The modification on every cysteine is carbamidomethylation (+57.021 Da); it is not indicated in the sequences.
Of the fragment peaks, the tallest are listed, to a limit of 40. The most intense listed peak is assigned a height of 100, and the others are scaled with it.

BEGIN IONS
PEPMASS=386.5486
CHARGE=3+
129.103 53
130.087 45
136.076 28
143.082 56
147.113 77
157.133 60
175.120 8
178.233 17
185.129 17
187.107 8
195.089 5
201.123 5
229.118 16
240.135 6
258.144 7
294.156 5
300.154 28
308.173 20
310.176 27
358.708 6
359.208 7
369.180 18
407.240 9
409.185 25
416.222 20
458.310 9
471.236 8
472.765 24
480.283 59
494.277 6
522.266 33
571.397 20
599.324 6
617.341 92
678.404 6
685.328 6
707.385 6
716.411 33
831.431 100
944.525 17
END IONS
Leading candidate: AAALDVHGLYK, near certain
Calculated mass: 1156.6241 Da
Intensity explained: 83%
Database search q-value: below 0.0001
From protein: Vacuolar protein sorting-associated protein 13 (LOC113507727, A0A7E5X254)
Observed mass: 1156.624 Da
Fragment annotation:
y1 147.113
y2 310.176
y4 480.283
y5 617.341
y6 716.411
y6^2 358.708
y7 831.431
y7^2 416.222
y8 944.525
y8^2 472.765
b2 143.082
y1-H2O 129.103
y1-NH3 130.087
int AL-CO 157.133
int AL 185.129
int HG 195.089
int LD-CO 201.123
int LD 229.118
int VHG 294.156
int ALD 300.154
int HGL 308.173
int VHGL 407.240
int DVHG 409.185
int HGLY 471.236
Imm-Y 136.076

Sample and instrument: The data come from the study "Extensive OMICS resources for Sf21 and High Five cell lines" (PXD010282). The study's record names Spodoptera frugiperda and Trichoplusia ni. The sample: strain: High Five; material: cells; extract: tryptic peptides, high pH reversed-phase prefractionated; method: MaxQuant Andromeda peak list, HCD FTMS. For digestion, trypsin was used. Fragment peaks have been charge-reduced to 1+ wherever their charge could be determined.